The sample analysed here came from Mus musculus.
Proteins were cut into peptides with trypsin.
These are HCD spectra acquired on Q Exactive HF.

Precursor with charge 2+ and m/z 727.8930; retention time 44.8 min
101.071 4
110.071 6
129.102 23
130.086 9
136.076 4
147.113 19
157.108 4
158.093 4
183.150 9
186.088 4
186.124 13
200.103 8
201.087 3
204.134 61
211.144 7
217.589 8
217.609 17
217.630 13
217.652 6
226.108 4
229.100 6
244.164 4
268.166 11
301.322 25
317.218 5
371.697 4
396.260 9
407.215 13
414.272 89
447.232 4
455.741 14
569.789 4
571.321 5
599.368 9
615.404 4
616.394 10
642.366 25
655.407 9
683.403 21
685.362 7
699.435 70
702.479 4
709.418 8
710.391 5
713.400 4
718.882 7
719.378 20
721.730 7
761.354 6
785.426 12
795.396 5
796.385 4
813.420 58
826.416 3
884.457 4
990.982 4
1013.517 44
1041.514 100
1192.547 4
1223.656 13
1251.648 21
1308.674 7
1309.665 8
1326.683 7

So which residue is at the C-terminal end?
Lysine, symbol K.

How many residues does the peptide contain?
14 residues long.

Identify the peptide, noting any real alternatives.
{"RIATENGAPMPLGK": "almost certain, 99%"}

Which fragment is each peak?
129.102,y1-H2O
130.086,y1-NH3
147.113,y1
183.150,internal PL-CO
186.124,y2-H2O
204.134,y2
211.144,internal PL
229.100,internal PM
268.166,internal PLG
317.218,y3
371.697,b7 2+
396.260,y4-H2O
407.215,b8 2+
414.272,y4
447.232,b9-NH3 2+
455.741,b9 2+
569.789,b11 2+
571.321,b5
642.366,y6
685.362,b6
713.400,y7
718.882,p-H2O 2+
719.378,p-NH3 2+
785.426,a8
813.420,b8
1013.517,y10
1041.514,b10
1223.656,a12
1251.648,b12
1308.674,b13